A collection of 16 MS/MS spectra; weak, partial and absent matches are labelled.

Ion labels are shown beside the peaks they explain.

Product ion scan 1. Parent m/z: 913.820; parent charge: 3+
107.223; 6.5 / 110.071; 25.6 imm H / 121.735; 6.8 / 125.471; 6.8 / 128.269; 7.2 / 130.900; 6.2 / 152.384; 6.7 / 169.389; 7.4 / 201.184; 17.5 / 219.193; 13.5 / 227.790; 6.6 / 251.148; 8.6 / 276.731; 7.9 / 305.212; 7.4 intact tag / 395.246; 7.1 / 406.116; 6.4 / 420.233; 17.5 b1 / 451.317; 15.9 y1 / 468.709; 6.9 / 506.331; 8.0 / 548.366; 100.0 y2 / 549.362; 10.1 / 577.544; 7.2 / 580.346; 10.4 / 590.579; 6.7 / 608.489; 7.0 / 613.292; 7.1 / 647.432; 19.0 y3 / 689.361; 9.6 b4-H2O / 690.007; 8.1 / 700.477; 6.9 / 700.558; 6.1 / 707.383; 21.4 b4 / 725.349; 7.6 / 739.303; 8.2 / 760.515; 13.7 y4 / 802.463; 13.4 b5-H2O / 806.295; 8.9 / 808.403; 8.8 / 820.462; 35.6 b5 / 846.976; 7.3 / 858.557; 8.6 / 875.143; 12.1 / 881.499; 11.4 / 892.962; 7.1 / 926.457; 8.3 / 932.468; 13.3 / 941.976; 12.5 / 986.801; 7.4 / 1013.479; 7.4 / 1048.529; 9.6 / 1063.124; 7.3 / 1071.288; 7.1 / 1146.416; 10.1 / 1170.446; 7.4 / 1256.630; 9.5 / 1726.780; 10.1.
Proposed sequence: (itraq8)-DLSSIPNS(ph)SVTDLEHLVPK(itraq8) - 35%; else (itraq8)-DLSSIPNSS(ph)VTDLEHLVPK(itraq8) - 35%; else (itraq8)-DLSSIPNSSVT(ph)DLEHLVPK(itraq8) - 15%
The peaks do not settle the modification site.
Observed mass: 2738.438 Da

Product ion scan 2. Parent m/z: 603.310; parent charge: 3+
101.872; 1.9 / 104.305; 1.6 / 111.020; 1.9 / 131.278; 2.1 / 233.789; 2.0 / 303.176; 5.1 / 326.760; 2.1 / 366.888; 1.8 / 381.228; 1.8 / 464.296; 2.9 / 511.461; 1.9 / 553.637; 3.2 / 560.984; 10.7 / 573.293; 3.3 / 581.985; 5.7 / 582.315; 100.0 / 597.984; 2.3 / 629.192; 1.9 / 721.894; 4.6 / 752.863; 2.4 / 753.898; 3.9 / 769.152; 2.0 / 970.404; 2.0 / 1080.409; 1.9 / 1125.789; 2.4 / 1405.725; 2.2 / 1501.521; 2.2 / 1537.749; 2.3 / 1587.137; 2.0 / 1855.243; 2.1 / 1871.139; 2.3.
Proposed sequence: unknown
Observed mass: 1806.908 Da

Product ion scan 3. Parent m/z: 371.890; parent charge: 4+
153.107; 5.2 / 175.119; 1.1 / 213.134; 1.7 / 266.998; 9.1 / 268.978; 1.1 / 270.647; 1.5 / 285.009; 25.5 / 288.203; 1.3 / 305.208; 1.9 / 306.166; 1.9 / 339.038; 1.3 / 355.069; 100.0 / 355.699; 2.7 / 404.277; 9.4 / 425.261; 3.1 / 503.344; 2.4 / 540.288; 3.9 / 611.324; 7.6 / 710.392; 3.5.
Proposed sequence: no reliable match
Observed mass: 1483.531 Da

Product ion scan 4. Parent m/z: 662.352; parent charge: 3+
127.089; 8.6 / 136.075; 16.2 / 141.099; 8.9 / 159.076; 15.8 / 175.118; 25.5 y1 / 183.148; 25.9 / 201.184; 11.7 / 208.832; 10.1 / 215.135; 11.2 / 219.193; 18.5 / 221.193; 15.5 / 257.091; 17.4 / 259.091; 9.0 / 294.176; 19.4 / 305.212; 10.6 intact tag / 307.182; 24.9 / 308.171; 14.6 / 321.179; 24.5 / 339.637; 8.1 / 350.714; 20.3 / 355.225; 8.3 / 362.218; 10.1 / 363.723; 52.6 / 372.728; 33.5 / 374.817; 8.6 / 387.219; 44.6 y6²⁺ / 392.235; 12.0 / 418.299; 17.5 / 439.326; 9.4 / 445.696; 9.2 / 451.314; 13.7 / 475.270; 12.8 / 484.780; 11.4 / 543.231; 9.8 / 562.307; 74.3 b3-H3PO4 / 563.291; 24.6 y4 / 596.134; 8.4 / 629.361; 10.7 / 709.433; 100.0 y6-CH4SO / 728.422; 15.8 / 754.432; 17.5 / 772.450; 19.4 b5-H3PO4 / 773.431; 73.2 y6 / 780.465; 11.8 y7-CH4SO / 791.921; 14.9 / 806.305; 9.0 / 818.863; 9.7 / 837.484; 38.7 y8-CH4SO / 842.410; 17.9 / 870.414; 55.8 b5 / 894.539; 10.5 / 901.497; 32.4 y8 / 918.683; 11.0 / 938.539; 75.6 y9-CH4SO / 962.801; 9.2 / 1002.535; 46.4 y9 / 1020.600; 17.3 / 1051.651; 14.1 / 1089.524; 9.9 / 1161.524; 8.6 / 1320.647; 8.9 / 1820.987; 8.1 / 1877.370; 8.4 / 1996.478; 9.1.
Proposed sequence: (itraq8)-STS(ph)PLITGAPLQM(ox)IR - 75%; else (itraq8)-ST(ph)SPLITGAPLQM(ox)IR - 15%
The peaks do not settle the modification site.
Observed mass: 1984.034 Da

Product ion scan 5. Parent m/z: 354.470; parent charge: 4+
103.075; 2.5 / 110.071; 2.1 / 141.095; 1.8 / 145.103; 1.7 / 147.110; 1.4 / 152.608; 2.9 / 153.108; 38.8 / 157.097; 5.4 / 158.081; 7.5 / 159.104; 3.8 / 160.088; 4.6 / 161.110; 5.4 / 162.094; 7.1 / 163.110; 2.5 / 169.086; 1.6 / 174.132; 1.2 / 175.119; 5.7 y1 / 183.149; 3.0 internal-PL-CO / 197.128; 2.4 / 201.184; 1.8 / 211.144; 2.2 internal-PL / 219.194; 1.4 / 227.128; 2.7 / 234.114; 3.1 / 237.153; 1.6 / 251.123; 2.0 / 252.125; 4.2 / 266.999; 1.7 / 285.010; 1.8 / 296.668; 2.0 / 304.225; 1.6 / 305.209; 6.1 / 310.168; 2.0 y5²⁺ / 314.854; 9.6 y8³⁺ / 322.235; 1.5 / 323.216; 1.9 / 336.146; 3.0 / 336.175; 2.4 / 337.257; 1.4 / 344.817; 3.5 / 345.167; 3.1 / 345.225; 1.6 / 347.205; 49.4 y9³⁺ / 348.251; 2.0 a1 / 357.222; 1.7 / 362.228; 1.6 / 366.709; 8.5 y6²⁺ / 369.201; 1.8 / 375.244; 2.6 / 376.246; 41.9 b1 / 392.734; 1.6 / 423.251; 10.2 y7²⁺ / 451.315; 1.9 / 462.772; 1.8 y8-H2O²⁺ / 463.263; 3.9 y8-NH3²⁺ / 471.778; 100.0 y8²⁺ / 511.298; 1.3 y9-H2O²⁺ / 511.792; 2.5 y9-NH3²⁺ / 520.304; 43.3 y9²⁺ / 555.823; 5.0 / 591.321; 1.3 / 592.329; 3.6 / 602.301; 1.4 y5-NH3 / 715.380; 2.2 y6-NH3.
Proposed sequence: (itraq8)-APPLLSSNRR - 70%
Observed mass: 1413.851 Da

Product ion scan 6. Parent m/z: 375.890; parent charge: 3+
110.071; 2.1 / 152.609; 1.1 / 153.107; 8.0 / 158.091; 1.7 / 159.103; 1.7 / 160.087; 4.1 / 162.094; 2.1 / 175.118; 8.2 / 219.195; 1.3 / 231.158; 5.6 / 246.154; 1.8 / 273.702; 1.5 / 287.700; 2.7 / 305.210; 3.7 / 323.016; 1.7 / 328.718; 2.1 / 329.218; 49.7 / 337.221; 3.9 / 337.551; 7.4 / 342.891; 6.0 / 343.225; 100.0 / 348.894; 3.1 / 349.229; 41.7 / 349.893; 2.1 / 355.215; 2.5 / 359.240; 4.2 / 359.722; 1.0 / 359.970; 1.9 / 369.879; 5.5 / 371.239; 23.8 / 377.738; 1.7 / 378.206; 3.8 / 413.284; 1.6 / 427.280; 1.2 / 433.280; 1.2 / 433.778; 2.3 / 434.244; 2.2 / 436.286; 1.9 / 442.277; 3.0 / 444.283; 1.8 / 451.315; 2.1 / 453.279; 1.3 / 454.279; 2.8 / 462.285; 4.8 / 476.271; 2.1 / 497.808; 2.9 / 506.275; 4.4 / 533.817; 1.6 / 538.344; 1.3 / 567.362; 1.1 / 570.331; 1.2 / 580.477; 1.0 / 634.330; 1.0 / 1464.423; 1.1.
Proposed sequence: no peptide assigned
Observed mass: 1124.648 Da

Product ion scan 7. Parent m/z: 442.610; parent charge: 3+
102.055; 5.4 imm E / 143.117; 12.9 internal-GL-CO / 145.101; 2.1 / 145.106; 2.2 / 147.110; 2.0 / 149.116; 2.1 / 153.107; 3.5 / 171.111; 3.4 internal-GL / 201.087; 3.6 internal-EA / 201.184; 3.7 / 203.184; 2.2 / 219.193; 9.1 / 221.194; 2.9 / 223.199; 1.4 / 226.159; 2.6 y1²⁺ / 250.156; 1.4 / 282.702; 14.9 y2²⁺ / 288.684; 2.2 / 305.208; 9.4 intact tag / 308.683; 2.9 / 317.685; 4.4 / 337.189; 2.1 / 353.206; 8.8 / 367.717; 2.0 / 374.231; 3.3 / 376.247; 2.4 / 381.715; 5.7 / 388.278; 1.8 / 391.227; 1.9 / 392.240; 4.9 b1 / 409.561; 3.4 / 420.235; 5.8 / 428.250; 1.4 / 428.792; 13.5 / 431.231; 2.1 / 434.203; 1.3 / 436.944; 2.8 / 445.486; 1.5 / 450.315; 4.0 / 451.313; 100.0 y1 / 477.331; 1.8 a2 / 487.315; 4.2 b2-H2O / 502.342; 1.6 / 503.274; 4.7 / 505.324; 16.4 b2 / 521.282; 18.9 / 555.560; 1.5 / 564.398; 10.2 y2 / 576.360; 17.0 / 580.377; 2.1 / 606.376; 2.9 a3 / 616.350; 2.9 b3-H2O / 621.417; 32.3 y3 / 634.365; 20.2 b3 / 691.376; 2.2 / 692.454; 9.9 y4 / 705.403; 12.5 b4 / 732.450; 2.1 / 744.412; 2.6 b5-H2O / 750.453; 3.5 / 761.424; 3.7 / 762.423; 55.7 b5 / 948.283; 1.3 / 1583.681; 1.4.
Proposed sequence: (itraq8)-SLEAGLK(itraq8) - 45%; else (itraq8)-SIEAGIK(itraq8) - 45%
Leucine and isoleucine cannot be told apart here.
Observed mass: 1324.808 Da

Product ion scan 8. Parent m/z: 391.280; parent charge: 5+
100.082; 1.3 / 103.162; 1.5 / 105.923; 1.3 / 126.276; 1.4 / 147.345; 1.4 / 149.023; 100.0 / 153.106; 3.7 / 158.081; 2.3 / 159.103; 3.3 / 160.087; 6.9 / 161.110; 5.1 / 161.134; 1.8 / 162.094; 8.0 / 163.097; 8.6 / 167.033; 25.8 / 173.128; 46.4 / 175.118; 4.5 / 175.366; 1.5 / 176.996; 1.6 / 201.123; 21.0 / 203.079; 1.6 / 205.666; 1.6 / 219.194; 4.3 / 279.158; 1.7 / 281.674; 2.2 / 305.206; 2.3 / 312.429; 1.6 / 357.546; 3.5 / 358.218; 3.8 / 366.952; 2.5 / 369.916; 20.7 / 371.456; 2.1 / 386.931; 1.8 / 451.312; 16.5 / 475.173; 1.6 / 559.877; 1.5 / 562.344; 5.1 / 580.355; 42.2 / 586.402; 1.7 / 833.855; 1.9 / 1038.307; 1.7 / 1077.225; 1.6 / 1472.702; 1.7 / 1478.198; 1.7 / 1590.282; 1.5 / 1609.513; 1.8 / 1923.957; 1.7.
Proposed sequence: no reliable match
Observed mass: 1951.364 Da

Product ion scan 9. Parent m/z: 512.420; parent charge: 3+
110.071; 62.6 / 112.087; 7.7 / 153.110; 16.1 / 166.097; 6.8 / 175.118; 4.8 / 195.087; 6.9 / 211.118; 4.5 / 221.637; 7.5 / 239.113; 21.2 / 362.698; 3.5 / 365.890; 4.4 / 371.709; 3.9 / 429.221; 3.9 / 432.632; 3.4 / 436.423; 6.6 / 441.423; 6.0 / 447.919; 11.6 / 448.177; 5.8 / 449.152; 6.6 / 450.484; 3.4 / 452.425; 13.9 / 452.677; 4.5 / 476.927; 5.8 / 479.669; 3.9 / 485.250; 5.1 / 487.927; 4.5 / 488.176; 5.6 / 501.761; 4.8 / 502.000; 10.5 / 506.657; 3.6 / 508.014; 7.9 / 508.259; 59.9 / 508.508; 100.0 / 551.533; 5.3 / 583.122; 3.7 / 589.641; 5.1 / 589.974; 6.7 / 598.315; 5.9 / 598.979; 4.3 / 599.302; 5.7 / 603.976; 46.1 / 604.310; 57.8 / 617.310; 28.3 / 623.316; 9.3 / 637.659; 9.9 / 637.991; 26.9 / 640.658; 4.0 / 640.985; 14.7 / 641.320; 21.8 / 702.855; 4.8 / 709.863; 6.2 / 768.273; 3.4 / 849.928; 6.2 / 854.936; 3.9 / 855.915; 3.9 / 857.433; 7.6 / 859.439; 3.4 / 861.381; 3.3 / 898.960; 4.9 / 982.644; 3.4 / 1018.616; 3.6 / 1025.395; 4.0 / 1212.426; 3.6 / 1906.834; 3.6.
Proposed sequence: no confident match
Observed mass: 1534.238 Da

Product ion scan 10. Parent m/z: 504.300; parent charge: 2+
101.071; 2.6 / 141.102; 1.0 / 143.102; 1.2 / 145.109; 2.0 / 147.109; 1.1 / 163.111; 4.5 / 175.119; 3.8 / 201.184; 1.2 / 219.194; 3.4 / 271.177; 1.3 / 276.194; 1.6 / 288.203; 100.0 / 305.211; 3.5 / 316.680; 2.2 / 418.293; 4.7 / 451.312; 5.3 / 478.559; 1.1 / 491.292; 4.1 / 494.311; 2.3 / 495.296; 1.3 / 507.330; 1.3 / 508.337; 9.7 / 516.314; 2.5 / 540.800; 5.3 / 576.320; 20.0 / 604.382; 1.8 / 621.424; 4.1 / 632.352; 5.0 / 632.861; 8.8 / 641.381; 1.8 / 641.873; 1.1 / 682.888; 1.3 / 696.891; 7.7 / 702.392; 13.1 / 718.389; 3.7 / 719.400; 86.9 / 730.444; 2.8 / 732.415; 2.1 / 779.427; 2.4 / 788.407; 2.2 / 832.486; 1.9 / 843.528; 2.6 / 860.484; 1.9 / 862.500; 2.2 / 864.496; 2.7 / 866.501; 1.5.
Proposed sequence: unidentified
Observed mass: 1006.585 Da

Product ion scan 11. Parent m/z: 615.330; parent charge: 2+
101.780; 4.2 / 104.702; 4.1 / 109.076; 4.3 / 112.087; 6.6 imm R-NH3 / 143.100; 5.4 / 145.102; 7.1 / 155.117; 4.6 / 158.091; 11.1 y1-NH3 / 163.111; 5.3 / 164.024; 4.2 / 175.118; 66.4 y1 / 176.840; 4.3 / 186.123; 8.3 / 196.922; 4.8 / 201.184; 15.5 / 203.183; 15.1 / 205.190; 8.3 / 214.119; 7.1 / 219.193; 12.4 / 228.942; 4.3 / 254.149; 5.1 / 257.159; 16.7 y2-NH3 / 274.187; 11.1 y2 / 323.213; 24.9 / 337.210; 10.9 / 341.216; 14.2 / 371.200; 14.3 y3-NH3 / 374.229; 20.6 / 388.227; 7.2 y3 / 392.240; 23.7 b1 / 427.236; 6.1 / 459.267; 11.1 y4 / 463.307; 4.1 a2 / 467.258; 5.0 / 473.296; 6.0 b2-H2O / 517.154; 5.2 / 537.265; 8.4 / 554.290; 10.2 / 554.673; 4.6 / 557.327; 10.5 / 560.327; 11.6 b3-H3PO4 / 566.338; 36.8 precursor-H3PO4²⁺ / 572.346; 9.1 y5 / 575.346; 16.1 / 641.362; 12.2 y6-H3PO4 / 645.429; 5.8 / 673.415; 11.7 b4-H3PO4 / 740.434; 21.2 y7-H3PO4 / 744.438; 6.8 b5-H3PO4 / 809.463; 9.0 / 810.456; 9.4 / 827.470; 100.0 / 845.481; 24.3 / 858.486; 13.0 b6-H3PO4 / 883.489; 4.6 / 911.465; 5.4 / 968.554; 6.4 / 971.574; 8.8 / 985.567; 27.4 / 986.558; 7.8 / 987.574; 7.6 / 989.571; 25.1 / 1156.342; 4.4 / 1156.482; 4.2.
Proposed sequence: (itraq8)-SVS(ph)LANVR - 98%
Bond coverage: 6 of 7
Observed mass: 1228.645 Da

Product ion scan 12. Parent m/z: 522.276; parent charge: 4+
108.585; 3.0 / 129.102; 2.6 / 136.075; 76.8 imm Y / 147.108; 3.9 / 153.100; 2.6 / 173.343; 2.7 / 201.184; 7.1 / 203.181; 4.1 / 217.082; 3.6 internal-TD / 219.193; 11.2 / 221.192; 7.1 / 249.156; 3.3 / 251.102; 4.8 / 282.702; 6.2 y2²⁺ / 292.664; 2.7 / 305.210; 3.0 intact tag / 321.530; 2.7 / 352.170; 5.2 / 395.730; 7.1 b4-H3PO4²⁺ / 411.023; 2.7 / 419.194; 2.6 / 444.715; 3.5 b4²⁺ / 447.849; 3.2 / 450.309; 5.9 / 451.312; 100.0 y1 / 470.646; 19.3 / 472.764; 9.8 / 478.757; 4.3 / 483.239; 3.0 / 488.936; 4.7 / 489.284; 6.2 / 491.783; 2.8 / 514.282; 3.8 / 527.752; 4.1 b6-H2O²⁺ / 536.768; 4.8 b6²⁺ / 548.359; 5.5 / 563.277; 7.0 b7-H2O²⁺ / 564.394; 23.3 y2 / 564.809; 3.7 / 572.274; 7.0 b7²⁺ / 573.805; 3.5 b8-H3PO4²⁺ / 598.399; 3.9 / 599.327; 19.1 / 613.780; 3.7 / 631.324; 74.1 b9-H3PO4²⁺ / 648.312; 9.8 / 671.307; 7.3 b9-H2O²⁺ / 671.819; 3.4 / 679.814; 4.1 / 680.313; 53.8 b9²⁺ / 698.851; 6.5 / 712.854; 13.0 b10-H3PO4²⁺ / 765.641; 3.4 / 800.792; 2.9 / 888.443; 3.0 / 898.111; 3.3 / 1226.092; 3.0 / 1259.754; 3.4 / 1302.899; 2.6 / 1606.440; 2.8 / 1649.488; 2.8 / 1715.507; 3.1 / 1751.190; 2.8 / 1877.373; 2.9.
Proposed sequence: (itraq8)-RLS(ph)M(ox)PSATDYLK(itraq8) - 85%
Bond coverage: 6 of 11
Observed mass: 2085.075 Da

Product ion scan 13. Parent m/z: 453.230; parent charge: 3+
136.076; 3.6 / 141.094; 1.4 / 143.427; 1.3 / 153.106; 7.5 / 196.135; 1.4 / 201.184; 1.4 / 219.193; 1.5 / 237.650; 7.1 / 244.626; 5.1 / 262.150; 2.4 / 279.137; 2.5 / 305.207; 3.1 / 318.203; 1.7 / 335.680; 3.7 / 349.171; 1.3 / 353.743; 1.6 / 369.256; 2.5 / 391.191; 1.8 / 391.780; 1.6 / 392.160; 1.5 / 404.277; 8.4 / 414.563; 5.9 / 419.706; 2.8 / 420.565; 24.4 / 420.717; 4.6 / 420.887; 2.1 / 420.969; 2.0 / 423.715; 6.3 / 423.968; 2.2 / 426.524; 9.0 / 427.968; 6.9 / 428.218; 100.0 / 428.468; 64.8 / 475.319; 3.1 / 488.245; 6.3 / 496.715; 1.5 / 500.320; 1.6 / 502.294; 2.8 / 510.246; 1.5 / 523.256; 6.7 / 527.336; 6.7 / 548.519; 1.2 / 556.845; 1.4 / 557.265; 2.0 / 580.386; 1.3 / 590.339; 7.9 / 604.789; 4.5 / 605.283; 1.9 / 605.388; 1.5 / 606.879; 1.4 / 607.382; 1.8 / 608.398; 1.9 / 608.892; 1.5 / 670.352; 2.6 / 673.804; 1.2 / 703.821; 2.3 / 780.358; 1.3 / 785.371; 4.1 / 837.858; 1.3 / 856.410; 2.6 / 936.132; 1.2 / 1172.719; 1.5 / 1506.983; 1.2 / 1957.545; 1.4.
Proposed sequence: none found
Observed mass: 1356.668 Da

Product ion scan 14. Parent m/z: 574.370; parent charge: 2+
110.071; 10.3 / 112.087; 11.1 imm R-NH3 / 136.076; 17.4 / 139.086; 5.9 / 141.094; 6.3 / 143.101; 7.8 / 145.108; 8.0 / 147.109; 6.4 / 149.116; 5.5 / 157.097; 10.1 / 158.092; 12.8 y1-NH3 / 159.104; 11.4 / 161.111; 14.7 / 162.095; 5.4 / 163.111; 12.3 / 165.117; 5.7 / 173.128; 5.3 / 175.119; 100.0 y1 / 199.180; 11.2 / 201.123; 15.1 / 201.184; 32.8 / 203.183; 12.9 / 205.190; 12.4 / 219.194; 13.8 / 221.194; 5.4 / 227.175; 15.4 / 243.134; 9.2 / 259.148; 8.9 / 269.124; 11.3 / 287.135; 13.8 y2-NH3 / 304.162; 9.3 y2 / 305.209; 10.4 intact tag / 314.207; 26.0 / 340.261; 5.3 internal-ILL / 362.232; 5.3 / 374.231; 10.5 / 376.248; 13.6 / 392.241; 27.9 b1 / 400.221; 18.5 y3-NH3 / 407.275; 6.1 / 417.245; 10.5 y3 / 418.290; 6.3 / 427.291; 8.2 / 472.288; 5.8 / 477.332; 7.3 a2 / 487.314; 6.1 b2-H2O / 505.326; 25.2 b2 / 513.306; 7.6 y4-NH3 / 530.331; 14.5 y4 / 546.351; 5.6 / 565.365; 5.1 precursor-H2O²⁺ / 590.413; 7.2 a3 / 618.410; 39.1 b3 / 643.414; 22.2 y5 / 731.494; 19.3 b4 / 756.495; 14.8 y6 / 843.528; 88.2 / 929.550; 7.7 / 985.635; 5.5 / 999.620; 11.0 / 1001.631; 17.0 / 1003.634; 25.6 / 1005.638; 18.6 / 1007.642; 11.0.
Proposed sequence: (itraq8)-SILLLER - 90%
Bond coverage: 6 of 6
Observed mass: 1146.725 Da

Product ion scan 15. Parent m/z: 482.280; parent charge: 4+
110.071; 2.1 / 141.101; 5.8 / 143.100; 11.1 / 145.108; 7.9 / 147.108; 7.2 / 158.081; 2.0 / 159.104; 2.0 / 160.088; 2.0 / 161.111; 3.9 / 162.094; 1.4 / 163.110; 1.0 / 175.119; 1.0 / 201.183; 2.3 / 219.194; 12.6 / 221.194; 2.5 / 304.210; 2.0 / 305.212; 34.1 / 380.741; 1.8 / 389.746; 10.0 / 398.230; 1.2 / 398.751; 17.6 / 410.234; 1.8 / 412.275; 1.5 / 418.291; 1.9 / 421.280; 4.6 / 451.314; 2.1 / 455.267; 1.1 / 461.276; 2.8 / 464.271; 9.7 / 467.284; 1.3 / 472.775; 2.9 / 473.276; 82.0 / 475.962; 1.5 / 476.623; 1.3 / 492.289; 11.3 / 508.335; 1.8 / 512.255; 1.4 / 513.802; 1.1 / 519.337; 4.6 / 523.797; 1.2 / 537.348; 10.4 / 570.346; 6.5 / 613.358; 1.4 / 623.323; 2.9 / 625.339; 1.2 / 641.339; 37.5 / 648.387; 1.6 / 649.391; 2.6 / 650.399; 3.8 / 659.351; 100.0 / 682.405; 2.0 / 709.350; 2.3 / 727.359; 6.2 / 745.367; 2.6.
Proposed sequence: unidentified
Observed mass: 1925.091 Da

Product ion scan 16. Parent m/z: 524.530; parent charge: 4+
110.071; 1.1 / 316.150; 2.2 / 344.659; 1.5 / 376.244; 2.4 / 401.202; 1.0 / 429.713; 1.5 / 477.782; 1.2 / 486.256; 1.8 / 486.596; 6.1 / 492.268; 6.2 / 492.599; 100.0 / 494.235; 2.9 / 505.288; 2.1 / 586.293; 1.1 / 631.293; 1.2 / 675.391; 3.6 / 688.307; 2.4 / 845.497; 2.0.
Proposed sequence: unknown
Observed mass: 2094.091 Da

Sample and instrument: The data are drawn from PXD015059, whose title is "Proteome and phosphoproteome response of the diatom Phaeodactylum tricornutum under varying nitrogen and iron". Derived from Phaeodactylum tricornutum. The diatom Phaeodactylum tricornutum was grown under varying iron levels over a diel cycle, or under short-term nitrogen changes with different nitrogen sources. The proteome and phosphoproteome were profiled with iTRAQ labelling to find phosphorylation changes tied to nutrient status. Proteolytic enzyme: trypsin. For these measurements the instrument was LTQ Orbitrap Velos.